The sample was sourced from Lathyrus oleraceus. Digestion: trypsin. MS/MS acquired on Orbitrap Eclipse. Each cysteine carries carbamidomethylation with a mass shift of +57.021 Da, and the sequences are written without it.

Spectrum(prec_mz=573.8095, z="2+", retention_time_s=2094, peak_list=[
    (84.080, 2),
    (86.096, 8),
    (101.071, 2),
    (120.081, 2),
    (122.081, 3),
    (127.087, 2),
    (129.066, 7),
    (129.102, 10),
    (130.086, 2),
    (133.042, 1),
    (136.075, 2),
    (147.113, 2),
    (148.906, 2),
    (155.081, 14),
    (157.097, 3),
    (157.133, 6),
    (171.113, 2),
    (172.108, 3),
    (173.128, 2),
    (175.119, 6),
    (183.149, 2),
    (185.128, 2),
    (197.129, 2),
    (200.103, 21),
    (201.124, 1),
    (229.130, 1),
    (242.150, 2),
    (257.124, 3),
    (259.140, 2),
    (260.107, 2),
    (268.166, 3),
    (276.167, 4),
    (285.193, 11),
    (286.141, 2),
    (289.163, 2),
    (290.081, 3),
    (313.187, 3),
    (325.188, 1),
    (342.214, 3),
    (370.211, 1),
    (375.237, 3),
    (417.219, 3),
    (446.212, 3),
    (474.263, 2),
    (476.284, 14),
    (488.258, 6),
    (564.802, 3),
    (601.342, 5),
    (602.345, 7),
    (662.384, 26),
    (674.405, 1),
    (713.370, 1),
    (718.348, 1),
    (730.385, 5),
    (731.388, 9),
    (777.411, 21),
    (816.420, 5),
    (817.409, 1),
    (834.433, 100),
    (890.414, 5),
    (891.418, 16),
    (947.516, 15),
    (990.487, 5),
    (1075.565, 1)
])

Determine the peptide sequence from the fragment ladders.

Charge 2+ and m/z 573.8095 put the neutral mass of the precursor at 1145.604 Da.

Stepping through the y ions from the C-terminus, beginning from water plus a proton (19.018):
y1 175.119: +156.101 = R
y2 276.167: +101.048 = T
y3 375.237: +99.070 = V
y4 476.284: +101.047 = T
y6 662.384: +186.100 = maybe S + V; order not shown
y7 777.411: +115.027 = D
y8 834.433: +57.022 = G
y9 947.516: +113.083 = L/I
What remains between the final y ion and the whole peptide (MH+)? 199.10 = maybe A + Q; order not shown

In the b series, reading runs from the N-terminus and begins at a proton (1.007):
b ion 129.066: +128.059 = maybe Q, or A + G; order not shown
b ion 200.103: +71.037 = A
b ion 313.187: +113.084 = L/I
b ion 370.211: +57.024 = G

That gives [gap 128.059]ALGD[gap 186.100]TVTR; these steps do not settle the rest. L = Leu or Ile.

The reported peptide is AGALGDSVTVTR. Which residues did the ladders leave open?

- AG: calculated 128.059, observed 128.059
- SV: calculated 186.100, observed 186.100
The whole peptide comes to 1145.604 Da, against 1145.604 measured.

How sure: 99%
Peak assignments: 175.12 is y1, 276.17 is y2, 375.24 is y3, 476.28 is y4, 662.38 is y6, 777.41 is y7, 834.43 is y8, 947.52 is y9, 474.26 is y9 2+, 129.07 is b2, 200.10 is b3, 313.19 is b4, 370.21 is b5, 259.14 is y2-NH3, 816.42 is y8-H2O, 817.41 is y8-NH3, 101.07 is a2, 172.11 is a3, 285.19 is a4, 342.21 is a5, 564.80 is precursor-H2O 2+, 157.13 is int AL-CO, 171.11 is int LG, 173.13 is int VT-CO, 185.13 is int AL, 201.12 is int VT, 242.15 is int GAL, 286.14 is int LGD, 86.10 is L/I immonium